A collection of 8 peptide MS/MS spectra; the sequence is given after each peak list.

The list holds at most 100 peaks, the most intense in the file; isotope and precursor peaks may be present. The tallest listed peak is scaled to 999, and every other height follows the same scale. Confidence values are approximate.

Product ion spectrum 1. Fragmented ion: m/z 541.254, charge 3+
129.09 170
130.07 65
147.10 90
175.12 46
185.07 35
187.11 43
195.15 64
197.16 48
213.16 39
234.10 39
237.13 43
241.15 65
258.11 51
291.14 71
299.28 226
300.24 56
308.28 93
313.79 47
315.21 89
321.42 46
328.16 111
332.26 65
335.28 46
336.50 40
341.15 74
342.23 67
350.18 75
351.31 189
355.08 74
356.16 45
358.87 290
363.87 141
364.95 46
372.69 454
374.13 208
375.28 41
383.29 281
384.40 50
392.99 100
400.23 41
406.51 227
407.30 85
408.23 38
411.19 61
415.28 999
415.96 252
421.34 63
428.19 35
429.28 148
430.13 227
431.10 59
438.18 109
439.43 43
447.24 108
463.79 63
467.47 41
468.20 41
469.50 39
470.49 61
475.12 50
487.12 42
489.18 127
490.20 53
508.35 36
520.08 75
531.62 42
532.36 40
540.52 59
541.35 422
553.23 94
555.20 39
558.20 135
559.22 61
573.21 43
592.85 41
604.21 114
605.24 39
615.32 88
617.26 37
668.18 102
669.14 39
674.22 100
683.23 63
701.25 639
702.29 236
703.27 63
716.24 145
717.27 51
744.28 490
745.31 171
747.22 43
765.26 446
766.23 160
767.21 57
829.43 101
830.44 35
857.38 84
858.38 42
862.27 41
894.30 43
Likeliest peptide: TRGDKGEIPDDM[Oxidation]GSK
Match confidence: confident
Labelled peaks:
* 744.28 = b7
* 372.69 = b7^2+
* 765.26 = y7
* 383.29 = y7^2+
* 430.13 = b4
* 745.31 = b7 13C
* 129.09 = y1-H2O
* 766.23 = y7 13C
* 429.28 = b8^2+
* 558.20 = b5
* 438.18 = y4
* 668.18 = y6
* 553.23 = y5
* 308.28 = b6^2+
* 147.10 = y1
* 315.21 = b3
* 615.32 = b6
* 857.38 = b8
* 291.14 = y3
* 559.22 = b5 13C
* 431.10 = b4 13C
* 258.11 = b2
* 858.38 = b8 13C
* 234.10 = y2
* 669.14 = y6 13C

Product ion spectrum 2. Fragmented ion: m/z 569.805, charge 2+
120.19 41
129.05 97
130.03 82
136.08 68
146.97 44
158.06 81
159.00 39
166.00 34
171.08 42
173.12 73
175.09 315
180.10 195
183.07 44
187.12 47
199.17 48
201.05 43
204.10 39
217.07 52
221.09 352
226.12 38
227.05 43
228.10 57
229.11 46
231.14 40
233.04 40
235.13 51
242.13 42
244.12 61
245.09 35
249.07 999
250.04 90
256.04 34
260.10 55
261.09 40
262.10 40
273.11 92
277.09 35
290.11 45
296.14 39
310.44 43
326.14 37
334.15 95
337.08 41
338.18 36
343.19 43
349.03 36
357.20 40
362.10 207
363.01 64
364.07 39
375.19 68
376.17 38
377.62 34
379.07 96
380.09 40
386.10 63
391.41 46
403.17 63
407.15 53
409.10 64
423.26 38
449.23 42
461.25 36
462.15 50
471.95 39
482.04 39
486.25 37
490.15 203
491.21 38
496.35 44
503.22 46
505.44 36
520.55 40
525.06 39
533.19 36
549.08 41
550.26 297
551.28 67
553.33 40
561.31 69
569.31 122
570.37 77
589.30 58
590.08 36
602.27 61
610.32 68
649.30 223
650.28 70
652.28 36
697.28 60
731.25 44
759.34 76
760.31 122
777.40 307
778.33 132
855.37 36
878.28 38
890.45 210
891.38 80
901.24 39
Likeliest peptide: [Ammonia-loss]-QHIQVFIDR
Match confidence: confident
Labelled peaks:
* 249.07 = b2
* 221.09 = a2
* 175.09 = y1
* 777.40 = y6
* 550.26 = y4
* 649.30 = y5
* 890.45 = y7
* 362.10 = b3
* 490.15 = b4
* 778.33 = y6 13C
* 760.31 = y6-NH3
* 334.15 = a3
* 273.11 = y2-NH3
* 158.06 = y1-NH3
* 891.38 = y7 13C
* 759.34 = y6-H2O
* 650.28 = y5 13C
* 551.28 = y4 13C
* 363.01 = b3 13C
* 403.17 = y3
* 589.30 = b5
* 290.11 = y2
* 231.14 = b2-H2O
* 491.21 = b4 13C
* 533.19 = y4-NH3

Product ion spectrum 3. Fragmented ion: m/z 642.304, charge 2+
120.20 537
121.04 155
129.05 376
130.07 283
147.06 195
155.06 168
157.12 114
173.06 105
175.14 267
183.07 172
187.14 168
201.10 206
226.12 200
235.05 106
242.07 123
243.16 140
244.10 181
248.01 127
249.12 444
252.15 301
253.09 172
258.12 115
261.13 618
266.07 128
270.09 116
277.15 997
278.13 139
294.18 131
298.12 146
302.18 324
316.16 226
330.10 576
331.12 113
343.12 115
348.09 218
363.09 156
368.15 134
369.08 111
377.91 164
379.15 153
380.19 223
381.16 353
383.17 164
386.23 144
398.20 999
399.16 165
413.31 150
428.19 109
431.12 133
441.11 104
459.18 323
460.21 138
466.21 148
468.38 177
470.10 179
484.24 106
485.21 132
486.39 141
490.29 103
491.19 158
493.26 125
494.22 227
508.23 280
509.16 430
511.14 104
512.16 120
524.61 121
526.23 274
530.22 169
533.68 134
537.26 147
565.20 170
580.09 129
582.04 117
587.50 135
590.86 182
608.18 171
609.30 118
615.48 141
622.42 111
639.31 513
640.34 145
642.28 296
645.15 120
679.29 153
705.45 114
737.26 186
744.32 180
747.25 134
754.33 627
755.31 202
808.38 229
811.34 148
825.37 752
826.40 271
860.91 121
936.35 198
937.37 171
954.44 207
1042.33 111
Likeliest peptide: [Gln->pyro-Glu]-QAFEADIQHNK
Match confidence: confident
Labelled peaks:
* 398.20 = y3
* 825.37 = y7
* 754.33 = y6
* 261.13 = y2
* 330.10 = b3
* 120.20 = immonium F
* 639.31 = y5
* 509.16 = y4-NH3
* 129.05 = y1-H2O
* 381.16 = y3-NH3
* 302.18 = a3
* 459.18 = b4
* 508.23 = y4-H2O
* 526.23 = y4
* 826.40 = y7 13C
* 808.38 = y7-NH3
* 380.19 = y3-H2O
* 954.44 = y8
* 755.31 = y6 13C
* 147.06 = y1
* 244.10 = y2-NH3
* 183.07 = b2
* 530.22 = b5
* 155.06 = a2
* 399.16 = y3 13C
* 413.31 = y7^2+
* 640.34 = y5 13C
* 460.21 = b4 13C
* 431.12 = a4
* 645.15 = b6
* 441.11 = b4-H2O

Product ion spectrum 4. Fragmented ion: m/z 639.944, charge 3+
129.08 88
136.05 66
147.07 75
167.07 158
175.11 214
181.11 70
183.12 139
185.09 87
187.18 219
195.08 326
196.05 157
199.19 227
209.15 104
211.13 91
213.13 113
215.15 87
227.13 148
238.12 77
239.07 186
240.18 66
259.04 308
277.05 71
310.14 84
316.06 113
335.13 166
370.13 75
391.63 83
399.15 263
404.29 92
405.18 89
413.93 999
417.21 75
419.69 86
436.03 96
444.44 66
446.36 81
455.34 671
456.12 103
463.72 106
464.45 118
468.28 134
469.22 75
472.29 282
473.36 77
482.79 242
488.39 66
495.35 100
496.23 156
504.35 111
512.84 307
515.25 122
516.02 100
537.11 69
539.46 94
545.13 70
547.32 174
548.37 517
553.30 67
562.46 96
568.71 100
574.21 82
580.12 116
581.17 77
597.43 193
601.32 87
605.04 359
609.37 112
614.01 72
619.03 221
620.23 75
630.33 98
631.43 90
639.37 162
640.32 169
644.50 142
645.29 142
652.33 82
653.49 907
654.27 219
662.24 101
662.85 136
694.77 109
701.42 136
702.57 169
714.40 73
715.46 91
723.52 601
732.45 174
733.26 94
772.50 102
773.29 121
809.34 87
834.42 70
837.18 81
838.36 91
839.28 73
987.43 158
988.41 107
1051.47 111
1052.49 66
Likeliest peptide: EM[Oxidation]GT[Phospho]PLADT[Phospho]PTRPVTR
Match confidence: confident
Labelled peaks:
* 413.93 = y7^2+
* 653.49 = y12-H3PO4^2+ or y11^2+
* 455.34 = y8-H3PO4^2+ or y4-NH3
* 723.52 = b13-H3PO4^2+
* 548.37 = y10-H3PO4^2+ or y14^3+
* 605.04 = y11-H3PO4^2+
* 259.04 = b2-H2O
* 512.84 = y9-H3PO4^2+
* 472.29 = y4
* 175.11 = y1
* 597.43 = y10^2+
* 702.57 = y12^2+
* 515.25 = b4
* 316.06 = b3-H2O
* 504.35 = y8^2+
* 772.50 = b13^2+ or y14-H3PO4^2+
* 473.36 = y4 13C
* 417.21 = b4-H3PO4
* 277.05 = b2

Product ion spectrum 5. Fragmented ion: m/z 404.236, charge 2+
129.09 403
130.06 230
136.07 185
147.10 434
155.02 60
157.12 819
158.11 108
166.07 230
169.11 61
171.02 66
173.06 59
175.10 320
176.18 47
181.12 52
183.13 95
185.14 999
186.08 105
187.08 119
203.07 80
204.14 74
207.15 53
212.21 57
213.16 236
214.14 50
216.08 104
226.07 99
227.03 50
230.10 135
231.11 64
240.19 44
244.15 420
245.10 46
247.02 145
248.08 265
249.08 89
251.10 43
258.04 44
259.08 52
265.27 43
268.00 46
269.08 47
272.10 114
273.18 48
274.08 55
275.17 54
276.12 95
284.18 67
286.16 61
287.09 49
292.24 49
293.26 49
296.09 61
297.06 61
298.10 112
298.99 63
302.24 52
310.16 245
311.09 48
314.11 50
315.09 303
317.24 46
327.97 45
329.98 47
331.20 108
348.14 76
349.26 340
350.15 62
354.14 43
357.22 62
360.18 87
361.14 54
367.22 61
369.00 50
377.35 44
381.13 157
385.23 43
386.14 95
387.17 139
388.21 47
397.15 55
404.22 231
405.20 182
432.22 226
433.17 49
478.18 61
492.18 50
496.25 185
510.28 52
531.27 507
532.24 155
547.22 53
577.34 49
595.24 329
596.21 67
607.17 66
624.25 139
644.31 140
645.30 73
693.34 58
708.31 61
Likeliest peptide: VIVM[Oxidation]TTK
Match confidence: confident
Labelled peaks:
* 185.14 = a2
* 147.10 = y1
* 129.09 = y1-H2O
* 349.26 = y3
* 595.24 = y5
* 248.08 = y2
* 213.16 = b2
* 496.25 = y4
* 230.10 = y2-H2O
* 331.20 = y3-H2O
* 284.18 = a3
* 596.21 = y5 13C
* 350.15 = y3 13C
* 708.31 = y6
* 577.34 = y5-H2O

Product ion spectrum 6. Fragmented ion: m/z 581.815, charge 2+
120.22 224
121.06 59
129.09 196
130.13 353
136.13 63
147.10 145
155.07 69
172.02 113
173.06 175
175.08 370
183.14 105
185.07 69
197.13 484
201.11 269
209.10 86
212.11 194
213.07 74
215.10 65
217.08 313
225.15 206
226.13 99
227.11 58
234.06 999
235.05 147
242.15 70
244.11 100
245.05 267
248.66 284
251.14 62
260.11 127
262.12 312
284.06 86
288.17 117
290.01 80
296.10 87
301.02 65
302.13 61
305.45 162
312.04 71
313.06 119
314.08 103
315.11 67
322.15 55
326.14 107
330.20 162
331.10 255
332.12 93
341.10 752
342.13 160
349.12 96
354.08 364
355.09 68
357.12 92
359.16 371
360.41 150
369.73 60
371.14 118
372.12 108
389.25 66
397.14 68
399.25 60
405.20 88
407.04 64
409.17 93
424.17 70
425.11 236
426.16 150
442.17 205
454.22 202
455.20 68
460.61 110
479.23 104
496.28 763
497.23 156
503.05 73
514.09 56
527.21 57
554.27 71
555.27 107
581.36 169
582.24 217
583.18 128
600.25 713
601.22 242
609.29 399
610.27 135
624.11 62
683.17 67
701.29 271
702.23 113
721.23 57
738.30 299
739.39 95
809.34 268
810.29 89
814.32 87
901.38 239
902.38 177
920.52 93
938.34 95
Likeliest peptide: [Dehydrated]-EIEAEIHALR
Match confidence: confident
Labelled peaks:
* 496.28 = y4
* 341.10 = y3-H2O
* 197.13 = a2
* 609.29 = y5
* 359.16 = y3
* 175.08 = y1
* 354.08 = b3
* 738.30 = y6
* 809.34 = y7
* 425.11 = b4
* 225.15 = b2
* 497.23 = y4 13C
* 610.27 = y5 13C
* 288.17 = y2
* 326.14 = a3
* 479.23 = y4-NH3
* 938.34 = y8
* 739.39 = y6 13C
* 810.29 = y7 13C
* 405.20 = y7^2+
* 554.27 = b5
* 355.09 = b3 13C
* 397.14 = a4
* 407.04 = b4-H2O
* 369.73 = y6^2+
* 721.23 = y6-NH3

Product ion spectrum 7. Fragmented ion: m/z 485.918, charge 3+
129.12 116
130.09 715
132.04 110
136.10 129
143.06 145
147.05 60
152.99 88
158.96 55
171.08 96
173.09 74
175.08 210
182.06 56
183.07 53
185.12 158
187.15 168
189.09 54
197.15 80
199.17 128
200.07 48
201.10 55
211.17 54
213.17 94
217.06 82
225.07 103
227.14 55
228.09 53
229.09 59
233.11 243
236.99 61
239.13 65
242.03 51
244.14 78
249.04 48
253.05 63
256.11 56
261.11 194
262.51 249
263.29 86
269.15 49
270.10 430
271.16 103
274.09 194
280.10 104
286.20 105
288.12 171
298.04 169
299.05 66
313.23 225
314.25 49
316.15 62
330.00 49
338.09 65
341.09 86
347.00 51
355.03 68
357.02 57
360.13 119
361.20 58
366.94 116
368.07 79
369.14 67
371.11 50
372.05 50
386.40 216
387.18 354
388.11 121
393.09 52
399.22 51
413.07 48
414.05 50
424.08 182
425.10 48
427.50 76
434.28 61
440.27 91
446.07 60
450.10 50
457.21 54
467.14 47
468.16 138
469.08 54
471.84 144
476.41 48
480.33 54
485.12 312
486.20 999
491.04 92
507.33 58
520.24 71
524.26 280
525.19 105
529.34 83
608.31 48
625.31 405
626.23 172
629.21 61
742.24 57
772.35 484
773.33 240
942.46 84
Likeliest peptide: [Dehydrated]-EWTDGLFTHVLR
Match confidence: confident
Labelled peaks:
* 772.35 = y6
* 270.10 = a2 or y2-H2O
* 625.31 = y5
* 387.18 = y3
* 524.26 = y4
* 262.51 = y4^2+
* 773.33 = y6 13C
* 313.23 = y5^2+
* 175.08 = y1
* 626.23 = y5 13C
* 288.12 = y2
* 298.04 = b2
* 471.84 = y8^2+
* 388.11 = y3 13C
* 525.19 = y4 13C
* 942.46 = y8
* 529.34 = y9^2+
* 158.96 = immonium W
* 399.22 = b3
* 371.11 = a3
* 608.31 = y5-NH3

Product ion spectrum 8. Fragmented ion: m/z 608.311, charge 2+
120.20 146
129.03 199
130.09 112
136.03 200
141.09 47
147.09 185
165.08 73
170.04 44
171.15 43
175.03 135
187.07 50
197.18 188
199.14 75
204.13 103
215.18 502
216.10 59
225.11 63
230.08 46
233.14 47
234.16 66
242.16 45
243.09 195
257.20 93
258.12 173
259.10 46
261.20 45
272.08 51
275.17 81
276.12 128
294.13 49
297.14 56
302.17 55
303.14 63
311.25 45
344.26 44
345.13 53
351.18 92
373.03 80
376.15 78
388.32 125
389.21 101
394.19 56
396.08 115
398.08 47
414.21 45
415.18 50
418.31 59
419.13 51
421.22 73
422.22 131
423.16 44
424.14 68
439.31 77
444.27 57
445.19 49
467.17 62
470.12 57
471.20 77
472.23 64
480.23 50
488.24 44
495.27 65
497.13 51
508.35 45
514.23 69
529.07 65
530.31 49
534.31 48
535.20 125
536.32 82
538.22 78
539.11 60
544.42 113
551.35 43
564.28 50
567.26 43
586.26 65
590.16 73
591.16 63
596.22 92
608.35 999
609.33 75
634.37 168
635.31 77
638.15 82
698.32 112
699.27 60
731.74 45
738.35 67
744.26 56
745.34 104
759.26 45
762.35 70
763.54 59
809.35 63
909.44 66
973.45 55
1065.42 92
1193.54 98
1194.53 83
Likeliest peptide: ELFQYM[Oxidation]LQK
Match confidence: confident
Labelled peaks:
* 215.18 = a2
* 136.03 = immonium Y
* 129.03 = y1-H2O
* 243.09 = b2
* 147.09 = y1
* 258.12 = y2-NH3
* 388.32 = y3
* 535.20 = y4
* 698.32 = y5
* 275.17 = y2
* 809.35 = y6-NH3
* 225.11 = b2-H2O
* 699.27 = y5 13C
* 973.45 = y7

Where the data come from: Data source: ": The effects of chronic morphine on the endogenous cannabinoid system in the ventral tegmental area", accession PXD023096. The biological source of the sample is Rattus norvegicus. The mass spectrometer was Orbitrap Fusion Lumos. Expect fragment mass errors of up to 0.5 m/z.